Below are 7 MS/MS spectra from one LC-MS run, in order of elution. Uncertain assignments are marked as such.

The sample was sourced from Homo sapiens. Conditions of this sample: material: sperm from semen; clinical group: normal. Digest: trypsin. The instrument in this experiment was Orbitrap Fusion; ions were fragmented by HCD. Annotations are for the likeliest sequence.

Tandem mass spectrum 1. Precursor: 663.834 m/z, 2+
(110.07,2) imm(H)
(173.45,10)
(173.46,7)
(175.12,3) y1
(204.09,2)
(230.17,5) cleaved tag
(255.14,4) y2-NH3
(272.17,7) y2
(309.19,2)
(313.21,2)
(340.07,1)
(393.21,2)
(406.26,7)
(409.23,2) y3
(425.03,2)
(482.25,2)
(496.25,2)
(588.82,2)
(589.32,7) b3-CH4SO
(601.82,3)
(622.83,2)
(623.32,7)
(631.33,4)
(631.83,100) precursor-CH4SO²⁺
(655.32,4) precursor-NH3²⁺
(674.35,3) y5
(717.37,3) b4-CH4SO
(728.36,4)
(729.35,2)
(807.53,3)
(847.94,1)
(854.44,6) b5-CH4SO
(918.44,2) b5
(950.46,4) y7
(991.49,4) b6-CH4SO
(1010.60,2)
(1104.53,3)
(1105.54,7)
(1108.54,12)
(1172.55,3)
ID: [+229.1629]-M[+15.9949]FEQHHPR (prob. 90%)
Share of listed intensity explained: 63%

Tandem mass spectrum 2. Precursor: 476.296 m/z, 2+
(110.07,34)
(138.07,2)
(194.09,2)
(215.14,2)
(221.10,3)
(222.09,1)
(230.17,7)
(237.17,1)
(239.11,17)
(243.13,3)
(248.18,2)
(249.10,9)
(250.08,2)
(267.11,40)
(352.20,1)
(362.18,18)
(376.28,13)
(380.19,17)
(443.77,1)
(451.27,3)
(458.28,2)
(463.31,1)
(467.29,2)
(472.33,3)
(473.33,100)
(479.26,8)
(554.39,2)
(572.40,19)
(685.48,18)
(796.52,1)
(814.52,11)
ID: not identified

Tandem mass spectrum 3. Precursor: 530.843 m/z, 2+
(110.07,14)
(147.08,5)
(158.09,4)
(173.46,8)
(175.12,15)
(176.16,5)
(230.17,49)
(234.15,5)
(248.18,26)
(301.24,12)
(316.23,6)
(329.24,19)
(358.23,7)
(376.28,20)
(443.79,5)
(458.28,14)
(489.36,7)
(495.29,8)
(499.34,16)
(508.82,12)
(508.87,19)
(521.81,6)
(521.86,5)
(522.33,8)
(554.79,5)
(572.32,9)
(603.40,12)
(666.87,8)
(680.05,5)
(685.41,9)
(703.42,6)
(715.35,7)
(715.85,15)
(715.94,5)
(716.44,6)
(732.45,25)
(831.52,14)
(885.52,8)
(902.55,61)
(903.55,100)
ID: no peptide assigned

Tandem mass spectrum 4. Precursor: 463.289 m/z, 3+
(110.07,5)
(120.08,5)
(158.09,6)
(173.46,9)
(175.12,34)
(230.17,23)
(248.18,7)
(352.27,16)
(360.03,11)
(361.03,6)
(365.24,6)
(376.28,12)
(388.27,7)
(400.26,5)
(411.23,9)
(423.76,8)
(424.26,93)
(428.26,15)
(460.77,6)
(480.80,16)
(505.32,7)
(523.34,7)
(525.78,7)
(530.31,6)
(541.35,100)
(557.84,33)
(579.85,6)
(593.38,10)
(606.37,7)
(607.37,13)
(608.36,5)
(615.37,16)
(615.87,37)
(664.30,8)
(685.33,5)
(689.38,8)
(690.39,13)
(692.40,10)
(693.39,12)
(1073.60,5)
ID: unidentified

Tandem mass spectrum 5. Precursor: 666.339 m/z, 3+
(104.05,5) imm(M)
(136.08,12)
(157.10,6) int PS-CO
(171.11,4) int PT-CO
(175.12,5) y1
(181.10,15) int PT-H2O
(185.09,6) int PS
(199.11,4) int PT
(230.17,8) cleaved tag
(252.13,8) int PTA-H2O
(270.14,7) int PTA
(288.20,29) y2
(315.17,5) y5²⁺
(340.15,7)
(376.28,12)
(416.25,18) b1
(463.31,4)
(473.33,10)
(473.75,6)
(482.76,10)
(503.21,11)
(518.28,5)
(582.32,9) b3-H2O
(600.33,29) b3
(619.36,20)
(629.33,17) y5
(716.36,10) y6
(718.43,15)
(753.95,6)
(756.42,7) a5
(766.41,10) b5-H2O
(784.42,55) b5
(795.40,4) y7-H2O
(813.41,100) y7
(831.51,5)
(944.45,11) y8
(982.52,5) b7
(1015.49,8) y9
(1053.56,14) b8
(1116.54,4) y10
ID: [+229.1629]-WPSPSPTAMPSPEDLR (prob. 99%)
Share of listed intensity explained: 77%

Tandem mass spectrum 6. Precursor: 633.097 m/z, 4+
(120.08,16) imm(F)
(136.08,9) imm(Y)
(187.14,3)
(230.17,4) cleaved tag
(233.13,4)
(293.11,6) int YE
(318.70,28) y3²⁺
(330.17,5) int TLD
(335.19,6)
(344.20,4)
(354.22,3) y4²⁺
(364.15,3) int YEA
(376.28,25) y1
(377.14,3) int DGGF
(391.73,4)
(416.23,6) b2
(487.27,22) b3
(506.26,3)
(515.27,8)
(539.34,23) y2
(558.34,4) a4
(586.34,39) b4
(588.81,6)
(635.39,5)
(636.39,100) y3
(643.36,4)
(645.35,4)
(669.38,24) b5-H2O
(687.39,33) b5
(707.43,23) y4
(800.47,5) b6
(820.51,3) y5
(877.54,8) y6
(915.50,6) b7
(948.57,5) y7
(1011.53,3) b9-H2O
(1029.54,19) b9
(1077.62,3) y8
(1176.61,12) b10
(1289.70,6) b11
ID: [+229.1629]-ADAVTLDGGFIYEAGLAPYK[+229.1629] (prob. 99%)
Share of listed intensity explained: 90%

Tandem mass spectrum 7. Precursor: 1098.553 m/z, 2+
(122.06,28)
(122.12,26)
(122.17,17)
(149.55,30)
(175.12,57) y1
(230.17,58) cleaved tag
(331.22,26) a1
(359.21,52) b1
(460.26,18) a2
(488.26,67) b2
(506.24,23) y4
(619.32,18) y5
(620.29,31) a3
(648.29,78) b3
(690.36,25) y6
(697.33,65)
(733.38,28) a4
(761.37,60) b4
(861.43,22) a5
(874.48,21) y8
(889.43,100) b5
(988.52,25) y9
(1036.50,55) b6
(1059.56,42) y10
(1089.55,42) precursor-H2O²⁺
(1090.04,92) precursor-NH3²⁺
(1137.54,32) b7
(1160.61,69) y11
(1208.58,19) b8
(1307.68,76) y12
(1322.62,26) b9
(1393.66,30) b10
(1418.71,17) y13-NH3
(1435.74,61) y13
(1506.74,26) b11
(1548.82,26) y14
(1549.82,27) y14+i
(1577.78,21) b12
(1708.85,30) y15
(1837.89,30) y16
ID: [+229.1629]-EEC[+57.0215]LQFTANALALAMER (prob. 99%)
Share of listed intensity explained: 90%